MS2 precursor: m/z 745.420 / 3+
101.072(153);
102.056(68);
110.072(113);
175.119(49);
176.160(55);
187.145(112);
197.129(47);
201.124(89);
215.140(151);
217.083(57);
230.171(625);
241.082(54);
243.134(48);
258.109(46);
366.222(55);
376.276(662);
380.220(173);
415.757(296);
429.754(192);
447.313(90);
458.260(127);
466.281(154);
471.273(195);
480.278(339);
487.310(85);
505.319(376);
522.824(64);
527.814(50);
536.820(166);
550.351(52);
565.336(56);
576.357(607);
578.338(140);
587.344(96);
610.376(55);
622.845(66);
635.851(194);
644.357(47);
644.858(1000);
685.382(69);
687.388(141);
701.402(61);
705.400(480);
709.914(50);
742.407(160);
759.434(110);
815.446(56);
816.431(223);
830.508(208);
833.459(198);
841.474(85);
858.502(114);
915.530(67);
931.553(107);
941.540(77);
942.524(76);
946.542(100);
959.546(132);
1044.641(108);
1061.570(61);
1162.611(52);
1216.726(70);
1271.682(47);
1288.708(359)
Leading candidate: [TMT6plex]-RSTQGVTLTDLQEAEK[TMT6plex]
Chance of being right: 99%
Modified residues: a TMT 6/10/11-plex tag on the N-terminus and a TMT 6/10/11-plex tag on K16
Formula: C89[13C]8H166N24[15N]2O33
Theoretical neutral mass: 2233.2320 Da
Explained intensity: 84%
Backbone bonds with an ion: 11 of 15
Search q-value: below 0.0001
Observed mass: 2233.238 Da
What each peak is: 376.276 (y1), 505.319 (y2), 576.357 (y3), 705.400 (y4), 833.459 (y5), 946.542 (y6), 1061.570 (y7), 1162.611 (y8), 759.434 (b5), 380.220 (b5++), 858.502 (b6), 429.754 (b6++), 959.546 (b7), 480.278 (b7++), 536.820 (b8++), 587.344 (b9++), 1288.708 (b10), 644.858 (b10++), 701.402 (b11++), 487.310 (y2-H2O), 687.388 (y4-H2O), 815.446 (y5-H2O), 816.431 (y5-NH3), 685.382 (b4-NH3), 742.407 (b5-NH3), 841.474 (b6-NH3), 941.540 (b7-H2O), 942.524 (b7-NH3), 471.273 (b7-H2O++), 527.814 (b8-H2O++), 578.338 (b9-H2O++), 1271.682 (b10-NH3), 635.851 (b10-H2O++), 830.508 (a6), 931.553 (a7), 187.145 (internal TL-CO), 197.129 (internal TL-H2O), 201.124 (internal VT), 215.140 (internal TL), 217.083 (internal TD), 258.109 (internal QE), 101.072 (imm. Q), 102.056 (imm. E), 230.171 (whole tag)

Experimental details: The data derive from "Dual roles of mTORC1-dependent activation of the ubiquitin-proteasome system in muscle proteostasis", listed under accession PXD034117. Species of origin: Mus musculus. Sample conditions: material: skeletal muscle. Proteolytic enzyme: trypsin. Measurements were performed with Q Exactive HF as the instrument.